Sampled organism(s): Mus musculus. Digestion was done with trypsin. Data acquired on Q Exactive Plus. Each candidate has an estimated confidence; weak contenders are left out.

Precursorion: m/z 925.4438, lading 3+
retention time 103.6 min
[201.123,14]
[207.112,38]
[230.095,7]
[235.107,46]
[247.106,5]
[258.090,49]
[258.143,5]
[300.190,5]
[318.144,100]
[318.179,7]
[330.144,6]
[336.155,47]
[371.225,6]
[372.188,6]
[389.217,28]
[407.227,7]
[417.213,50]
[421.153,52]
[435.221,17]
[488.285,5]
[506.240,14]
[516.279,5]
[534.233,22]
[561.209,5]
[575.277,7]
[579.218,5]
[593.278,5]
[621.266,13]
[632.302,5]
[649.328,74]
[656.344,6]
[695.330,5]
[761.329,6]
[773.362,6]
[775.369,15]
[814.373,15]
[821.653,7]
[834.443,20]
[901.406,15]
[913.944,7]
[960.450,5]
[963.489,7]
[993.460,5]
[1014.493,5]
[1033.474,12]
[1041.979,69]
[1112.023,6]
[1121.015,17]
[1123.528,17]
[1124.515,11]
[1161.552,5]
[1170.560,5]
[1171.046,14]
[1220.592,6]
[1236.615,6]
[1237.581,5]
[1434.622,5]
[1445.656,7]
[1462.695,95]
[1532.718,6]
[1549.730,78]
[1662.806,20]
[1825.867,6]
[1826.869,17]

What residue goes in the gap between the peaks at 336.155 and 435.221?
The separation is 99.066, consistent with valine (V) at residue mass 99.068.

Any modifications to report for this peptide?
The answer is yes: carbamidomethylation on C9 and carbamidomethylation on C16.

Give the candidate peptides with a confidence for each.
AYTVVGTPC[Carbamidomethyl]YISPELC[Carbamidomethyl]EGKPYNQK
Confidence: almost certain

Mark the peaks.
389.217 y3
649.328 y5
834.443 y7
963.489 y8
1123.528 y9
1236.615 y10
1462.695 y12
1549.730 y13
775.369 y13^2
1662.806 y14
1825.867 y15
993.460 y16^2
1041.979 y17^2
1121.015 y19^2
1170.560 y20^2
235.107 b2
336.155 b3
435.221 b4
1112.023 b20^2
258.143 y2-NH3
372.188 y3-NH3
632.302 y5-NH3
1445.656 y12-NH3
1532.718 y13-NH3
1033.474 y17-NH3^2
1161.552 y20-H2O^2
318.144 b3-H2O
417.213 b4-H2O
516.279 b5-H2O
207.112 a2
407.227 a4
201.123 int(TV)
230.095 int(PC[Carbamidomethyl]-CO)
258.090 int(PC[Carbamidomethyl])
300.190 int(TVV)
421.153 int(PC[Carbamidomethyl]Y)
534.233 int(PC[Carbamidomethyl]YI)
621.266 int(PC[Carbamidomethyl]YIS)

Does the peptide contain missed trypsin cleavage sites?
There are none.

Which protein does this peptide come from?
Serine/threonine-protein kinase Nek8 (Nek8, Q91ZR4), residues 160 to 183.